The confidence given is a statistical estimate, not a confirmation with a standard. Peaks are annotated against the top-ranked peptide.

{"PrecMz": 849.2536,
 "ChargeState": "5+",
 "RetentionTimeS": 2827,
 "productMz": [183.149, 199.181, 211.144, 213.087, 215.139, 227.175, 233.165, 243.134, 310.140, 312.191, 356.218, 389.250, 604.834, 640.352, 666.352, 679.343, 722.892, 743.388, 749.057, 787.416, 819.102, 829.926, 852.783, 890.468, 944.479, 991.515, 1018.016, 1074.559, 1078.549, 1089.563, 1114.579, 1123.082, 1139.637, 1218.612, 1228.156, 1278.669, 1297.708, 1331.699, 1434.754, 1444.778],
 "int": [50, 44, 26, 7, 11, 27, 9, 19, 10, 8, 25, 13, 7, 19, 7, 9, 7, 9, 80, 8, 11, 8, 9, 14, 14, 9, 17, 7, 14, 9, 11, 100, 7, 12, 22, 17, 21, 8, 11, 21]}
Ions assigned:
389.25  y3 +LTR
890.47  y9
991.52  y10 +T
1078.55  y11 +S
1278.67  y13 +SL
1434.75  y15 +GV
829.93  y17²⁺ +SH
944.48  y19²⁺ +TQ
1018.02  y20²⁺ +F
1074.56  y21²⁺ +L
1123.08  y22²⁺ +P
749.06  y22³⁺
1228.16  y24²⁺ +PI
819.10  y24³⁺
852.78  y25³⁺ +T
227.18  b2 +II
356.22  b3 +E
1139.64  b10
1297.71  b12 +SA
1444.78  b13 +F
722.89  b13²⁺
604.83  b11-H2O²⁺
640.35  b12-H2O²⁺
199.18  a2
183.15  PI-CO internal
211.14  PI internal
215.14  LT internal
243.13  IE internal
312.19  TPI internal
Peptide: IIEIEGNRLTSAFIETPIPLFTQSHGVSLSTGSGGKDLTR
Chance of being right: 90%
Mods: none
Chemical formula: C187H305N51O61
Intensity explained: 87%
Cleavages seen: 18 of 39
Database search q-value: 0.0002
Source protein: Filensin (BFSP1, Q12934)
Location: 312-351
Organism: Homo sapiens
Precursor neutral mass: 4241.232 Da

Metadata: The sample material stems from Homo sapiens. The sample: material: lens fiber cells; extract: urea-insoluble fraction. Digestion enzyme: trypsin. Instrument: Q Exactive; fragmentation: HCD.